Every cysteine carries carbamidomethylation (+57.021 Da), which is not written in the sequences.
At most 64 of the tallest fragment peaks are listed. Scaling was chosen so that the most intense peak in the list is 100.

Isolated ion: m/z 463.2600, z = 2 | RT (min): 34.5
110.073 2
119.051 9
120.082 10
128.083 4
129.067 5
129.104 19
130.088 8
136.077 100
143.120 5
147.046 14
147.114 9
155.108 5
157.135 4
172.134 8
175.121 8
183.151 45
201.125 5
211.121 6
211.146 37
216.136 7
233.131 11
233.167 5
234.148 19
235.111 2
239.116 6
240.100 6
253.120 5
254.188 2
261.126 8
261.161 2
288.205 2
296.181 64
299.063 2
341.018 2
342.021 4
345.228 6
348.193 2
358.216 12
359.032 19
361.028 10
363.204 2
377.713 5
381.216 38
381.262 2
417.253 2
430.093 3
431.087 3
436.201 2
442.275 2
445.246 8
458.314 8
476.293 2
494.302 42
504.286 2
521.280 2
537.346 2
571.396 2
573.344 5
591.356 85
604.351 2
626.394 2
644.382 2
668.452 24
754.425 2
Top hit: (carb)-KYPLFSK (tentative); alternatively K(carb)YPLFSK (speculative)
Too few site-determining ions to place the modification firmly.
Source protein: tRNA wybutosine-synthesizing protein 5 (TYW5, A2RUC4)
Position in protein: 207-213
Assignments under the best match:
110.073 2 unknown
119.051 9 unknown
120.082 10 Imm-F
128.083 4 unknown
129.067 5 unknown
129.104 19 y1-H2O+
130.088 8 y1-NH3+
136.077 100 Imm-Y
143.120 5 unknown
147.046 14 unknown
147.114 9 y1+
155.108 5 unknown
157.135 4 unknown
172.134 8 unknown
175.121 8 unknown
183.151 45 int PL-CO
201.125 5 unknown
211.121 6 unknown
211.146 37 int PL
216.136 7 y2-H2O+
233.131 11 int YP-CO
233.167 5 int LF-CO
234.148 19 y2+
235.111 2 int FS
239.116 6 unknown
240.100 6 unknown
253.120 5 unknown
254.188 2 unknown
261.126 8 int YP
261.161 2 int LF
288.205 2 unknown
296.181 64 y5++
299.063 2 unknown
341.018 2 unknown
342.021 4 unknown
345.228 6 unknown
348.193 2 int LFS
358.216 12 int PLF
359.032 19 unknown
361.028 10 unknown
363.204 2 y3-H2O+
377.713 5 y6++
381.216 38 y3+
381.262 2 unknown
417.253 2 unknown
430.093 3 unknown
431.087 3 unknown
436.201 2 unknown
442.275 2 unknown
445.246 8 int PLFS
458.314 8 unknown
476.293 2 y4-H2O+
494.302 42 y4+
504.286 2 unknown
521.280 2 int YPLF
537.346 2 unknown
571.396 2 unknown
573.344 5 y5-H2O+
591.356 85 y5+
604.351 2 unknown
626.394 2 unknown
644.382 2 unknown
668.452 24 unknown
754.425 2 y6+

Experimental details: The sample was sourced from Homo sapiens. The method of fragmentation was HCD.